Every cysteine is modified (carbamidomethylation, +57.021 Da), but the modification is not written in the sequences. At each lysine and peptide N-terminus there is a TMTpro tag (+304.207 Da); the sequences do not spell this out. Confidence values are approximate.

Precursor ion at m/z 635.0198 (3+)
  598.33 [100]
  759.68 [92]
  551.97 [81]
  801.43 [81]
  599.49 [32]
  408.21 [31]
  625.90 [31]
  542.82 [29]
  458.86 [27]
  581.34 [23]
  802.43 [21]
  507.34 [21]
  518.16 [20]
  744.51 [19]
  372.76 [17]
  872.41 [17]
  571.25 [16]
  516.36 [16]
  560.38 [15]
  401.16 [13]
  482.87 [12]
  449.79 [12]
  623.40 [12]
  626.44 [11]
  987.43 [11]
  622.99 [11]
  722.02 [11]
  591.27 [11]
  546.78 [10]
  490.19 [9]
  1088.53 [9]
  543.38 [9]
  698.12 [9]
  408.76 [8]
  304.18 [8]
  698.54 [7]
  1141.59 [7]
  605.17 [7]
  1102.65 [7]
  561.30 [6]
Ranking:
  LAAALATDAPLTADER (confident, 99%)
Calculated monoisotopic mass: 1902.0383 Da
Mass error: -0.4 ppm
Matched intensity: 54%
Backbone bonds with an ion: 9 of 15
From protein: DUF5926 domain-containing protein (KY5_3971, A0A291QBA8)
Species: Streptomyces formicae
Residues the ladder does not order: L1-A3, A4-L5, P10-L11, A13-D14, E15-R16
Ion assignments: y2 = 304.18, b5^2+ = 372.76, y3-H2O or y7^2+ = 401.16, b6^2+ = 408.21, b7^2+ = 458.86, y4 = 490.19, b8-H2O^2+ = 507.34, b8^2+ = 516.36, b9-H2O^2+ = 542.82, b9^2+ = 551.97, b3 = 560.38, b3 iso1 = 561.30, y11-H2O^2+ = 571.25, y5 = 591.27, b12-H2O^2+ = 698.54, b5 = 744.51, y7 = 801.43, y7 iso1 = 802.43, y8 = 872.41, y9 = 987.43, y10 = 1088.53, b9 = 1102.65, y11-H2O = 1141.59

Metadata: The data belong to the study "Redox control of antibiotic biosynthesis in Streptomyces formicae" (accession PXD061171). Organism(s): Streptomyces formicae. Experimental condition: material: whole-cell biomass; medium: SFM agar; time: 5 days growth. Digestion protease: trypsin. The peptide ions were fragmented by CID; the mass spectrometer was Orbitrap Eclipse. MS2 resolution: low (0.5 m/z tolerance).